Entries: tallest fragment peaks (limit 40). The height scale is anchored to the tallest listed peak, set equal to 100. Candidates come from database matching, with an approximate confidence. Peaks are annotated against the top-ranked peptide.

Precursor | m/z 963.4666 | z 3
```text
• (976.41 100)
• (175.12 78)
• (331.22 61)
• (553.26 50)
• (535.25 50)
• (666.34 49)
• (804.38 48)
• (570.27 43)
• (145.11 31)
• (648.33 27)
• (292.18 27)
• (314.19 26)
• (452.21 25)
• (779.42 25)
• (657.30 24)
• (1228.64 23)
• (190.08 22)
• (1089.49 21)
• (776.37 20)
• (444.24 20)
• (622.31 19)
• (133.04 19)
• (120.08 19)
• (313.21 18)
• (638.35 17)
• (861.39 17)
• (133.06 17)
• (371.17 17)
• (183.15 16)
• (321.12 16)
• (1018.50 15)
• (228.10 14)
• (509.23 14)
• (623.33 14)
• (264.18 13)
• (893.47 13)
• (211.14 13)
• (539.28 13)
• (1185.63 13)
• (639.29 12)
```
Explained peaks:
175.12 → y1
331.22 → y2
623.33 → y10²⁺
804.38 → y13²⁺
292.18 → b1
452.21 → b2
553.26 → b3
666.34 → b4
779.42 → b5
893.47 → b7
313.21 → y2-H2O
314.19 → y2-NH3
776.37 → y6-NH3
1018.50 → y8-NH3
1228.64 → y10-NH3
535.25 → b3-H2O
648.33 → b4-H2O
264.18 → a1
638.35 → a4
183.15 → PI-CO internal
211.14 → PI internal
371.17 → C(cam)PI internal
120.08 → immonium F
133.04 → immonium C(cam)
145.11 → intact tag
Proposed sequence: (itraq4)-FC(cam)TLLGGTTADAMC(cam)PILEFEADRR (90%)
Mods: an iTRAQ 4-plex tag on the N-terminus, carbamidomethylation on C2 and carbamidomethylation on C14
Chemical formula: C121[13C]3H198N33[15N]O39S3
Matched intensity: 66%
Backbone bonds with an ion: 10 of 23
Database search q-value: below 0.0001
Protein match: V-type proton ATPase subunit d 1 (Atp6v0d1, P51863)
Residues: 196-219
Order not shown by the fragments: T8-D11, A12-C14, P15-D22

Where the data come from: This one is from Mus musculus. The digesting enzyme was trypsin. Spectrometer: Q Exactive.